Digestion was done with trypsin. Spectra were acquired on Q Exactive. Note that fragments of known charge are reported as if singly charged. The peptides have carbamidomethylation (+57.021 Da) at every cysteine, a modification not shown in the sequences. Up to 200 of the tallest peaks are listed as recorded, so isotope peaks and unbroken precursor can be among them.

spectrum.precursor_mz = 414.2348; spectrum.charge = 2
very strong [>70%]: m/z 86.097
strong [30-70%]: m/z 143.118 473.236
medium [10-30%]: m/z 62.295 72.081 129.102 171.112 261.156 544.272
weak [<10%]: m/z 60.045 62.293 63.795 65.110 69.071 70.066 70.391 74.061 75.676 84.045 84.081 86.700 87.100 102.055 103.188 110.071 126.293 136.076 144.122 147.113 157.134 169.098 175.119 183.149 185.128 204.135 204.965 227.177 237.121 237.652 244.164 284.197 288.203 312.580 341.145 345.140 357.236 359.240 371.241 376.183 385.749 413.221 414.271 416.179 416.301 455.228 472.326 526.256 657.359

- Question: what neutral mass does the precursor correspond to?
  Result 826.455 Da; calc: (m/z − 1.00728) × 2.

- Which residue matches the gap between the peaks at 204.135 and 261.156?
  The separation is 57.021, consistent with glycine (G) at residue mass 57.021.

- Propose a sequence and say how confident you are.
  GLIAPDGGK (confidence 99%)

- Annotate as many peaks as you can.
  y1 147.113
y2 204.135
y3 261.156
y4 376.183
y5 473.236
y5++ 237.121
y6 544.272
y7 657.359
b2 171.112
b3 284.197
y1-H2O 129.102
y5-H2O 455.228
y6-H2O 526.256
a2 143.118
internal-IA-CO 157.134
internal-AP 169.098
internal-IA 185.128
internal-LI 227.177
internal-APDG 341.145
P immonium 70.066
K-NH3 immonium 84.081
L/I immonium 86.097
L/I immonium isotope 87.100
a2 isotope 144.122

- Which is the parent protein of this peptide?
  ATP sulfurylase 1, chloroplastic (APS1, Q9LIK9), residues 49 to 57.

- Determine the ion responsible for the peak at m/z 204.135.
  m/z 204.135 is assigned as y2, that is, the last 2 residues (GK), charge 1+.